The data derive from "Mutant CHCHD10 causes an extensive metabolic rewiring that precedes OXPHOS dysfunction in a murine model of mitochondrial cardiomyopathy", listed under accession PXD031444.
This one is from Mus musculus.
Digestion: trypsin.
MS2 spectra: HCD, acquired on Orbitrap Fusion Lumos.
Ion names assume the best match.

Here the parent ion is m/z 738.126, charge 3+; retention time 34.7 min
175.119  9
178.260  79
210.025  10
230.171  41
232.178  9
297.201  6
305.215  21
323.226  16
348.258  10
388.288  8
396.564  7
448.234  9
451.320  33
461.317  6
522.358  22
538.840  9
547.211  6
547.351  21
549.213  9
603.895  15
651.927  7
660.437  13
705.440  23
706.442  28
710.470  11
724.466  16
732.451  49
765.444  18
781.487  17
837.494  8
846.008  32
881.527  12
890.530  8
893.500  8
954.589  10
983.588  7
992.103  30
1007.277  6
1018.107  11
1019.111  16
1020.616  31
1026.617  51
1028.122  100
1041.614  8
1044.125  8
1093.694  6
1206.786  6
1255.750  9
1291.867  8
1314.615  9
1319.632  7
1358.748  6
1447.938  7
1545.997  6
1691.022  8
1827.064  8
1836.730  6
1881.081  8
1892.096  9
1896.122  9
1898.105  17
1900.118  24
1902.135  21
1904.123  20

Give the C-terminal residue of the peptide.
K (lysine).

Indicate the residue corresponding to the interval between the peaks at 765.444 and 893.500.
Spacing 128.056 -> glutamine (Q), residue mass 128.059.

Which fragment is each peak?
mz,ion
451.32,y1 +K[+304.2071]
522.36,y2 +A
765.44,y4 +NE
893.50,y5 +Q
461.32,b1 +[+304.2071]-R
1093.69,b4 +K[+304.2071]AE
547.35,b4 2+
1206.79,b5 +L
603.90,b5 2+
660.44,b6 2+ +L
1447.94,b7 +Q
724.47,b7 2+
781.49,b8 2+ +N
1691.02,b9 +E
846.01,b9 2+
881.53,b10 2+ +A
538.84,b4-NH3 2+
651.93,b6-NH3 2+
837.49,b9-NH3 2+
732.45,precursor-NH3 3+
305.22,cleaved tag

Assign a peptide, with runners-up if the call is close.
#1 [+304.2071]-RK[+304.2071]AELLQNEAK[+304.2071] (0.99)

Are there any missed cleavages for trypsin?
n = 2; after R1 and K2.

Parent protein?
Laminin subunit beta-1 (Lamb1, P02469), residues 1717 to 1727.

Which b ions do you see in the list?
b1, b4, b5, b6, b7, b8, b9 and b10.

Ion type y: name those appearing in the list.
y1, y2, y4 and y5.